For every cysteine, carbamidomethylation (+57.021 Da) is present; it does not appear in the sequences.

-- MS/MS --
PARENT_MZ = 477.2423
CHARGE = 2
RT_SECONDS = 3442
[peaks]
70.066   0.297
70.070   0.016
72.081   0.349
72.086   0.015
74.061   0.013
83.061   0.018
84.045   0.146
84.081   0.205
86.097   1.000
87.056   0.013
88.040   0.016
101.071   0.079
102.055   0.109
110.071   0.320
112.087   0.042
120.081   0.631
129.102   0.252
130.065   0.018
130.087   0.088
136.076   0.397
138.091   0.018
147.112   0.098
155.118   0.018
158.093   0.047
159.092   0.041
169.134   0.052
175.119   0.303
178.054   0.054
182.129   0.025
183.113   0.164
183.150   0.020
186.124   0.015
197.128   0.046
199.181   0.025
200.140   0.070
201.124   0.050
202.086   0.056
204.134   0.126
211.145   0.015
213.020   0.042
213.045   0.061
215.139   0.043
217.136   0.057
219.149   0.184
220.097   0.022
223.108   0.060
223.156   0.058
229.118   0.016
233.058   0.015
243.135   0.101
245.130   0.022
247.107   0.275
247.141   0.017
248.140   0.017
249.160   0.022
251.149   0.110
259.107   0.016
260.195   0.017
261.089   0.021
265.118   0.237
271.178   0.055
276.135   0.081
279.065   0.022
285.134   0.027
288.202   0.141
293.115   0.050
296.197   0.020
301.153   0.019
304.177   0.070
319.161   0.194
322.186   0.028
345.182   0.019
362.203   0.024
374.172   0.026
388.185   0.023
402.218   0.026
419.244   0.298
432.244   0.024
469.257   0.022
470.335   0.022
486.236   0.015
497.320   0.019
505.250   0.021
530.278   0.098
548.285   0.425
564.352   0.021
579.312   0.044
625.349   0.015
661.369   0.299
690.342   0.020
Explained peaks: Imm-L/I 86.097; y4 548.285; Imm-Y 136.076; y1 175.119; y5 661.369; y3 419.244; a2 265.118; Imm-E-H2O 84.045; y2 288.202; a1 102.055; y4-H2O 530.278; y2-NH3 271.178; b2 293.115; y1-NH3 158.093; Imm-R-NH3 112.087; y5-H2O²⁺ 322.186; y3-NH3 402.218; internal LEM 374.172; b3-H2O 388.185
ID: EYLEMLR (0.95)
Chemical formula: C42H68N10O13S; Monoisotopic mass: 952.4688 Da; Precursor error: +1.3 ppm; Intensity explained: 42%; Cleavages seen: 5 of 6; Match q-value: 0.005; Source protein: Band 7 domain-containing protein (DPMN_035263, A0A9D4M980); Location: 296-302; Organism: Dreissena polymorpha; Neutral mass: 952.470 Da

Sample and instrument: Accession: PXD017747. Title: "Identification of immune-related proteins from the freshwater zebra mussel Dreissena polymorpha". Sample source (organism): Dreissena polymorpha. Proteolysis: trypsin. Mass spectrometer: Q Exactive HF.